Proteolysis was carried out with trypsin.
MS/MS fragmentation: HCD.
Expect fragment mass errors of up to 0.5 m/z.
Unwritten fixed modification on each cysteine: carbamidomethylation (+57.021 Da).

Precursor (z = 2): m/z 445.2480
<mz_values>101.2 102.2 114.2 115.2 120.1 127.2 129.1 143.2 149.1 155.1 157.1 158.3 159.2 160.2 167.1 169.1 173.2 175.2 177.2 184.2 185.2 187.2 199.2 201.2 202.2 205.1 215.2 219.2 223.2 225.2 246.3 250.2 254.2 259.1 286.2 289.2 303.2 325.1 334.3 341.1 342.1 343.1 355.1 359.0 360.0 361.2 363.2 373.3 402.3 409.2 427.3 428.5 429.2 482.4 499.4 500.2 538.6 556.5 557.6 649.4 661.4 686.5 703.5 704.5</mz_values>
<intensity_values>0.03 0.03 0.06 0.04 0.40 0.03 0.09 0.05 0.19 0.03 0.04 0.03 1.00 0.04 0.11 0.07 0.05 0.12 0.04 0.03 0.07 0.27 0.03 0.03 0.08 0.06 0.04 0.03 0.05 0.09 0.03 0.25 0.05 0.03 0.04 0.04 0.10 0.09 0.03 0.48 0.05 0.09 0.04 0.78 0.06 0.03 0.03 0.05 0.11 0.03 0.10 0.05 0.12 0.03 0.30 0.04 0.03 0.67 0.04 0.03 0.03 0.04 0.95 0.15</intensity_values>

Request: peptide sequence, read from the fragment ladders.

Precursor at m/z 445.2480 and 2+, hence neutral mass 888.481 Da.

The y ladder begins at 19.018 (water plus a proton) and is read from the C-terminus:
y1 175.2: +156.2 = R
y2 246.3: +71.1 = A
y3 303.2: +56.9 = G
y4 402.3: +99.1 = V
y5 499.4: +97.1 = P
y6 556.5: +57.1 = G
y7 703.5: +147.0 = F
Intact peptide (MH+) less the final y ion: 186.0 = possibly W, or A + D, or E + G, or S + V (order not shown)

In the b series, reading runs from the N-terminus and begins at a proton (1.007):
b 187.2: +186.2 = possibly W, or A + D, or E + G, or S + V (order not shown)
b 334.3: +147.1 = F

Together the steps give <186.2>FGPVGAR, with each open stretch written as its mass.

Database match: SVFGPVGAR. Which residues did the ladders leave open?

Gap 186.2 -> SV (186.100)
The peptide's calculated mass is 888.482 Da.

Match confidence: 0.99
Labelled peaks:
m/z 175.2: y1 +R
m/z 246.3: y2 +A
m/z 303.2: y3 +G
m/z 402.3: y4 +V
m/z 499.4: y5 +P
m/z 250.2: y5²⁺
m/z 556.5: y6 +G
m/z 703.5: y7 +F
m/z 187.2: b2 +SV
m/z 334.3: b3 +F
m/z 286.2: y3-NH3
m/z 482.4: y5-NH3
m/z 686.5: y7-NH3
m/z 169.1: b2-H2O
m/z 373.3: b4-H2O
m/z 159.2: a2
m/z 120.1: imm F
m/z 500.2: y5+i
m/z 557.6: y6+i
m/z 704.5: y7+i